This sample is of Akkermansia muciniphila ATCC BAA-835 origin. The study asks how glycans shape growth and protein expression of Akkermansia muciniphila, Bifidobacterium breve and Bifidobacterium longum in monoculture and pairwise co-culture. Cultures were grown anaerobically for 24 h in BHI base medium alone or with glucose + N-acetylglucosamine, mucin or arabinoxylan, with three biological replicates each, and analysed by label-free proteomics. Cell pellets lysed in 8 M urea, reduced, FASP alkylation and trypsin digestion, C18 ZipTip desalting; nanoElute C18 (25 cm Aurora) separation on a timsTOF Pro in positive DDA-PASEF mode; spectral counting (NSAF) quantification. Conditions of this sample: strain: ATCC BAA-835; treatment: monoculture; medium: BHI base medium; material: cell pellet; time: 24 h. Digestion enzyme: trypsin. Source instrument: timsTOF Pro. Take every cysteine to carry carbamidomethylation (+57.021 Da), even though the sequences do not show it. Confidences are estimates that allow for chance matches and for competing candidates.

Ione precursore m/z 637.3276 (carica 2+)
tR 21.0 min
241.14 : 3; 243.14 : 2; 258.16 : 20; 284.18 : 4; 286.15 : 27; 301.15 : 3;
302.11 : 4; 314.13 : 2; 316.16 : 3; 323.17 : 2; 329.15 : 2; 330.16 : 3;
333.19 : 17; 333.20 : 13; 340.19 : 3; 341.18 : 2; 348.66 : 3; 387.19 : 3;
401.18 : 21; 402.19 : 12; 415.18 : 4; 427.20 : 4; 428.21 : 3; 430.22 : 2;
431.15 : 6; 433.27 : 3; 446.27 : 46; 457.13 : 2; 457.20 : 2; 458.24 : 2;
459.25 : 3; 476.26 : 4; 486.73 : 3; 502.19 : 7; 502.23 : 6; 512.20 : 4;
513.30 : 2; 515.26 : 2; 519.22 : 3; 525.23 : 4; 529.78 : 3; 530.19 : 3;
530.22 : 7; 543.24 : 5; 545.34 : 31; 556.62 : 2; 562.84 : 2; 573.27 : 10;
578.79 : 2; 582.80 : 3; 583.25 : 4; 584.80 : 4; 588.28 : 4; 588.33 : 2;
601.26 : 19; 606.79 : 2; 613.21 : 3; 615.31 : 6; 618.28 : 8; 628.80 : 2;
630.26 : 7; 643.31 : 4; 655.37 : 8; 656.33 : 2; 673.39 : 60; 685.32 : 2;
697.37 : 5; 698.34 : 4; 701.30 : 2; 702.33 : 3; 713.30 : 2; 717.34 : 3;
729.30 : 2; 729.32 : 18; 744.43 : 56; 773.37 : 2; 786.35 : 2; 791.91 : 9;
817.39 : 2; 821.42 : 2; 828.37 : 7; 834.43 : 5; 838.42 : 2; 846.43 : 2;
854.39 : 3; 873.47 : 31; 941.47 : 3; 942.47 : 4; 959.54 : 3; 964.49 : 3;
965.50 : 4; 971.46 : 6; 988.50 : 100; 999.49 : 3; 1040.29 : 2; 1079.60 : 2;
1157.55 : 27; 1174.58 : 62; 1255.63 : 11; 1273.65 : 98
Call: VWDEAQVLTGR 0.99
Monoisotopic mass: 1272.6463 Da
Precursor error: -4.4 ppm
Intensity explained: 73%
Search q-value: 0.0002
Protein: Catalase (Amuc_2070, B2UPA8)
Neutral mass: 1272.641 Da
Residues the ladder does not order: T9-R11
What each peak is: y9 at 988.50, precursor at 1273.65, y10 at 1174.58, y6 at 673.39, y7 at 744.43, y4 at 446.27, y5 at 545.34, y8 at 873.47, b2 at 286.15, y10-NH3 at 1157.55, b3 at 401.18, a2 at 258.16, b5 at 601.26, b6 at 729.32, y3 at 333.19, a5 at 573.27, int WDEA at 502.19, b4 at 530.22, b7 at 828.37, int WDE at 431.15, a4 at 502.23, y9-NH3 at 971.46, b4-H2O at 512.20, b5-H2O at 583.25, int EAQV at 428.21, b8 at 941.47, y3-NH3 at 316.16, y10-H2O 2+ at 578.79